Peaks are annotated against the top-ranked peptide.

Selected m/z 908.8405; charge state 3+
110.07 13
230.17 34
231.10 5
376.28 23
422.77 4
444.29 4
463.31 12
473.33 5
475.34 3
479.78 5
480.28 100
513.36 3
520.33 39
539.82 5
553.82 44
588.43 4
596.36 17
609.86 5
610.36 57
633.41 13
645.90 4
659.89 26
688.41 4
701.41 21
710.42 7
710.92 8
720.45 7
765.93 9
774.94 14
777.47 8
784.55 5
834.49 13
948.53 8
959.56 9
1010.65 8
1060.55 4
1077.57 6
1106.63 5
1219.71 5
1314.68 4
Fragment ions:
ion	m/z
tag ion	230.17
int. TE	231.10
y1	376.28
b4++	422.77
y2	463.31
b5++	480.28
y3	520.33
b6++	553.82
b7++	610.36
y4	633.41
b8++	659.89
b9-H2O++	701.41
b9++	710.42
b9++ isotope	710.92
y5	720.45
b10-H2O++	765.93
b10++	774.94
y6	777.47
y7	834.49
y8	948.53
b5	959.56
y9-NH3	1060.55
y9	1077.57
b6	1106.63
b7	1219.71
Sequence: [TMT6plex]-EK[TMT6plex]GADFLVTEVENGGSLGSK[TMT6plex] (very high)
Modifications: a TMT 6/10/11-plex tag on the N-terminus, a TMT 6/10/11-plex tag on K2 and a TMT 6/10/11-plex tag on K20; Chemical formula: C111[13C]12H201N26[15N]3O39; Theoretical neutral mass: 2723.4950 Da; Bond coverage: 16 of 19; From protein: Pyruvate kinase PKM (Pkm, P52480); Residues: 187-206; Organism: Mus musculus; Stretches of unproven order: E1-A4

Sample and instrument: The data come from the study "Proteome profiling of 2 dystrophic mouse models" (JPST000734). The biological source of the sample is Mus musculus. Sample conditions: strain: C57BL/6 background; material: tibialis anterior muscle; health: mixed: healthy and Duchenne muscular dystrophy models; time: 16 weeks of age; multiplexed genotypes: wild type, mdx, mdx52 (3 mice each); fraction: IEF fraction 43. Digested with trypsin. Instrument: Q Exactive, HCD.